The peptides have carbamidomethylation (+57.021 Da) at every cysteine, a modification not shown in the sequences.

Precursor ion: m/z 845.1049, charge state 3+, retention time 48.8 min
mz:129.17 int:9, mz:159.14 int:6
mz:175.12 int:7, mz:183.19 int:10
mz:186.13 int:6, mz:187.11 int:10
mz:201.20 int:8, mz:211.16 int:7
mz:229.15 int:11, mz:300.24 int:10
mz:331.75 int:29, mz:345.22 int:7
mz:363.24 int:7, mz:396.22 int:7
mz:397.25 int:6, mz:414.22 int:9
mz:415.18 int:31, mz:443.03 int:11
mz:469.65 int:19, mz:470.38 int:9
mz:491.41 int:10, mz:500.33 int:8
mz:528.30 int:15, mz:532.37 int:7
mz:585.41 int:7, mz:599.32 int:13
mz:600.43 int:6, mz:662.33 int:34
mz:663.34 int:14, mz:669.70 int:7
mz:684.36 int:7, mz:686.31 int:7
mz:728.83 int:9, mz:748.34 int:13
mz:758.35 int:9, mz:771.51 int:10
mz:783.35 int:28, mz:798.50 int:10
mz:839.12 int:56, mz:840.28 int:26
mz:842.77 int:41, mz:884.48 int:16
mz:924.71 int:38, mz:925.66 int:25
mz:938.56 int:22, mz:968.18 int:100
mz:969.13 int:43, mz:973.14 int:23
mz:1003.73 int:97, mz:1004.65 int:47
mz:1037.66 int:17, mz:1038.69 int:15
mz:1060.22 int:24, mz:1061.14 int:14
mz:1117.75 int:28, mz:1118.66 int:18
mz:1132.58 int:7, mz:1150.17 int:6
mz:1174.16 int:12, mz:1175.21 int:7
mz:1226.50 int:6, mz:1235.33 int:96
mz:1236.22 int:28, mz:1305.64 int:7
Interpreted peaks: y_1 +R at 175.12, y_8 at 938.56, y_10 +GH at 1132.58, y_18++ at 924.71, y_19++ +S at 968.18, y_20++ +A at 1003.73, y_20+++ at 669.70, y_21++ +L at 1060.22, y_22++ +D at 1117.75, y_23++ +I at 1174.16, y_23+++ at 783.35, b_2 +AD at 187.11, b_3 +I at 300.24, b_4 +D at 415.18, b_5 +L at 528.30, b_6 +A at 599.32, b_7 +S at 686.31, b_17++ at 798.50, a_2 at 159.14, a_5 at 500.33, precursor-H2O+++ at 839.12, b_6 isotope at 600.43
Peptide call: ADIDLASGSSAVEGKGHPPTQILNR
Est. probability: 0.90
Modifications: none; Molecular formula: C107H177N33O38; Error: -0.1 ppm; Bonds covered: 9 of 24; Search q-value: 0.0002; Protein match: OTU domain-containing protein 4 (Otud4, B2RRE7); Protein positions: 940-964; Taxon: Mus musculus

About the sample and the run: Taxonomy: Mus musculus. The study maps proteins that bind the glutamate receptor delta-1 (GluD1) at developing synapses, to explain how it organises inhibitory synapses. GluD1 was immunoprecipitated from synaptic membrane fractions of postnatal day 15 mouse brains in three independent replicates, each compared with a control pull-down using total rabbit IgG. Sample conditions: strain: Swiss; material: brain synaptic membrane fraction; time: postnatal day 15; extract: immunoprecipitation, on-bead tryptic digest. The sample was digested using trypsin. Instrument: Orbitrap Fusion Lumos (fragmentation by HCD). MS2 resolution: low (0.5 m/z tolerance).